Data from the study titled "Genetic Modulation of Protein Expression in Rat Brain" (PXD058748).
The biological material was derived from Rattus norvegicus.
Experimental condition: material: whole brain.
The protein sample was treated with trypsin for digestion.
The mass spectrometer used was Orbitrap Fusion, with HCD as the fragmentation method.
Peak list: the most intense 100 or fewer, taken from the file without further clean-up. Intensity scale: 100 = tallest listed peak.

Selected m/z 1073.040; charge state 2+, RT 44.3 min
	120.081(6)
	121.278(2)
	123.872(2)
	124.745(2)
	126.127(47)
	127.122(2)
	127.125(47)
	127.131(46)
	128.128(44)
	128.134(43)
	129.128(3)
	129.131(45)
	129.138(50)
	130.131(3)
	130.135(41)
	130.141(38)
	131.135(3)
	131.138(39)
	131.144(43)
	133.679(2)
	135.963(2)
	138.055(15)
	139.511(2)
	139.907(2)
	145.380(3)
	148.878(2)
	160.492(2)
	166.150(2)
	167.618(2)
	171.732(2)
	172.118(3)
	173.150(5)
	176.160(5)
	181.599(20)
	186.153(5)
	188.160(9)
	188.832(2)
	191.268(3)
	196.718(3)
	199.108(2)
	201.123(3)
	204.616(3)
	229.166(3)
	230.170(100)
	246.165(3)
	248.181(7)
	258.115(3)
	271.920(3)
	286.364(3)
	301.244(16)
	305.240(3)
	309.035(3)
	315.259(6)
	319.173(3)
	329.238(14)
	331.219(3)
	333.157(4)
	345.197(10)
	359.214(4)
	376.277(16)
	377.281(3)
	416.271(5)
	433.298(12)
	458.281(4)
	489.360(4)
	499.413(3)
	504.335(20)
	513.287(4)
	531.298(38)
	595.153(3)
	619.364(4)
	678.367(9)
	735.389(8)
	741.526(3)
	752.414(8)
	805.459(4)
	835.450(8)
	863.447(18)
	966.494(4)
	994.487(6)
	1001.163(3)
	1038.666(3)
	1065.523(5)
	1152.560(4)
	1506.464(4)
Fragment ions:
ion	m/z
Imm-F	120.081
tag reporter	126.127
tag reporter	127.122
tag reporter	127.125
tag reporter	127.131
tag reporter	128.128
tag reporter	128.134
tag reporter	129.128
tag reporter	129.131
tag reporter	129.138
tag reporter	130.131
tag reporter	130.135
tag reporter	130.141
tag reporter	131.135
tag reporter	131.138
tag reporter	131.144
tag ion	230.170
a1	301.244
b1	329.238
int. FGQ	333.157
y1	376.277
y1 isotope	377.281
b2	416.271
y2	433.298
y3	504.335
b3-H2O	513.287
b3	531.298
y4	619.364
b4	678.367
b5	735.389
y6	805.459
a6	835.450
b6	863.447
a7	966.494
b7	994.487
b8	1065.523
b9	1152.560
Candidates, best first:
* (tmt)-VSDFGQMASGMSVDAGK(tmt) (0.99)
Chemical formula: C85[13C]8H151N21[15N]2O30S2 | Calculated mass: 2144.0648 Da | Bonds covered: 14 of 16 | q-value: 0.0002 | From protein: Microtubule-associated protein 2 (Map2, P15146) | Position in protein: 1057-1073